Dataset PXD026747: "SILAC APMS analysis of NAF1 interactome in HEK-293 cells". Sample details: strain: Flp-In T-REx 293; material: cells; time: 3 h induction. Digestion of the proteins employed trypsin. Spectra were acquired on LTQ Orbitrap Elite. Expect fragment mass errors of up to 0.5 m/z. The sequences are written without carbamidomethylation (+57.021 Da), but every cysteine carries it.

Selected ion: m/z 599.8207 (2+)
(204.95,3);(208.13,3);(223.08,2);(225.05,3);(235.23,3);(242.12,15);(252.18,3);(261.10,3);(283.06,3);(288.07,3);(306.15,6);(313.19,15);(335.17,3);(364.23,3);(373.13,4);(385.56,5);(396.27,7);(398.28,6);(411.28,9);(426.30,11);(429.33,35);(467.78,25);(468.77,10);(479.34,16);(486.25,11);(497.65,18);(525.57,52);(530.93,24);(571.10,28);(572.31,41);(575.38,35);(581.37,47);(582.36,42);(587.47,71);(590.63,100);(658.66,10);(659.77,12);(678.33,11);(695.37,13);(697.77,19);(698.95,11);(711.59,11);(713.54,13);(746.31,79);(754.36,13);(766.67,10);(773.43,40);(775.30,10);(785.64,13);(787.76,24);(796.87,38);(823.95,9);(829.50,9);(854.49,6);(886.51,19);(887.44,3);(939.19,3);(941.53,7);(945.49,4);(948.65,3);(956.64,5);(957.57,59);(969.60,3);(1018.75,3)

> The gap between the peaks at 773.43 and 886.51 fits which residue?
A gap of 113.08 fits leucine or isoleucine (L/I), residue mass 113.08.

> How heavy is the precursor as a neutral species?
That works out to 1197.627 Da: (m/z − 1.00728) × 2.

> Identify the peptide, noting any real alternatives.
* IQALFENAMR[Label:13C(6)] (0.99)

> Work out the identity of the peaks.
225.05 (b2-NH3); 242.12 (b2); 313.19 (b3); 398.28 (a4); 426.30 (b4); 479.34 (y4-H2O or y8²⁺); 590.63 (precursor-H2O²⁺); 773.43 (y6); 886.51 (y7); 957.57 (y8)

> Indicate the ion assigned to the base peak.
The annotation at m/z 590.63 is precursor-H2O²⁺, which stands for the whole peptide after loss of water.

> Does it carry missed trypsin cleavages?
The peptide contains none.

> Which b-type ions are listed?
b2, b3 and b4.

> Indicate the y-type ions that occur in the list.
y6, y7 and y8.